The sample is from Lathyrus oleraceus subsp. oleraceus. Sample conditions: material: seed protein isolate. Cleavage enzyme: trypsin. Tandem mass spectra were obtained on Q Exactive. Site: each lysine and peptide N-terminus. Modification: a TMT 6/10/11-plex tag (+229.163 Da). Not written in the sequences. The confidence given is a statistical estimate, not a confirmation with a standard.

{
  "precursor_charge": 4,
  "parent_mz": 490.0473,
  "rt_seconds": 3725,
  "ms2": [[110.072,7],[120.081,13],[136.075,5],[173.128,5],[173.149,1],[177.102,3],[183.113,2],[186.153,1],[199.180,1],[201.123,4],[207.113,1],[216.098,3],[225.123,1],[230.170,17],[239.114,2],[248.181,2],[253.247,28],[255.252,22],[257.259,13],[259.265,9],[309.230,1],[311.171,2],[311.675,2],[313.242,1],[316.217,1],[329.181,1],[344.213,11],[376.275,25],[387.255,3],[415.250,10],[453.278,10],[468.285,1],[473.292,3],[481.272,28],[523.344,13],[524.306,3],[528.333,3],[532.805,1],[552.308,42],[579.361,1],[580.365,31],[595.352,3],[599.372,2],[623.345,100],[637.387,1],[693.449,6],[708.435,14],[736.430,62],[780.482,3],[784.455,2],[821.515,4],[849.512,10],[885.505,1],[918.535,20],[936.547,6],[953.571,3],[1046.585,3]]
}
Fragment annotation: immonium H (110.072), immonium F (120.081), internal-IS-CO (173.128), internal-IS-H2O (183.113), internal-IS (201.123), internal-SQ (216.098), cleaved tag (230.170), internal-ISQ-H2O (311.171), a1+ (316.217), internal-ISQ (329.181), b1+ (344.213), y1+ (376.275), a2+ (453.278), b2+ (481.272), y2+ (523.344), b8++ (532.805), b3+ (552.308), y3+ (580.365), a4+ (595.352), b4+ (623.345), y4+ (693.449), a5+ (708.435), b5+ (736.430), y5+ (780.482), a6+ (821.515), b6+ (849.512), b7-H2O+ (918.535), b7+ (936.547), b8-H2O+ (1046.585)
Interpretation: NHAALISQLSLGFK
Conf.: 99%
Modifications: only the fixed ones
Chemical formula: C84[13C]8H151N21[15N]2O23
Precursor mass error: +2.0 ppm
Cleavages seen: 13 of 13
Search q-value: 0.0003
Order not fixed by the main ion series: none